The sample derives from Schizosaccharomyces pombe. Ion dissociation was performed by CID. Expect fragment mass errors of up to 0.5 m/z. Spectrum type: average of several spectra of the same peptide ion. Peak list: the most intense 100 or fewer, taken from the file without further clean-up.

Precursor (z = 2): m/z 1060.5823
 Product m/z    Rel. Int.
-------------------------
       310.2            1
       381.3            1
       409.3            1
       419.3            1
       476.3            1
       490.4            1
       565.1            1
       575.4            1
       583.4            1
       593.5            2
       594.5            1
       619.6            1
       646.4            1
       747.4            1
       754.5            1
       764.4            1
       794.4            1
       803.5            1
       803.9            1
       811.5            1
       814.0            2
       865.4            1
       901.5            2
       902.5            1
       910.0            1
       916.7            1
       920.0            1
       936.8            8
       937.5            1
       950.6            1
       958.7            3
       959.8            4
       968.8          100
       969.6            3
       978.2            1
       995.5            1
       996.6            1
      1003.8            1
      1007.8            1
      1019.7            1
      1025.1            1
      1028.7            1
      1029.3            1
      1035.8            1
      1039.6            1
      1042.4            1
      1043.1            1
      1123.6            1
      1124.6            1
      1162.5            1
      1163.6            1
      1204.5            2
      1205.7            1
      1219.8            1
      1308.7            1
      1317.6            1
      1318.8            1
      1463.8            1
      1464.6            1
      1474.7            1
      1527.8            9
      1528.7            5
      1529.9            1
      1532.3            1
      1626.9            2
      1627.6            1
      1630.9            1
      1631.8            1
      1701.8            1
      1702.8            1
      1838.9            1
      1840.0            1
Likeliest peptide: LAPPDVPIIM[+15.9949]VGPGTGVAPFR - probable, 90%
PTMs: oxidation on M10 | Formula: C98H158N24O26S | Theoretical neutral mass: 2119.1500 Da | Organism: Schizosaccharomyces pombe
Peak labels: 958.7 y10; 1527.8 y15; 968.8 y19(2+); 593.5 b6; 959.8 y19-H2O(2+); 594.5 b6 M+1; 1528.7 y15 M+1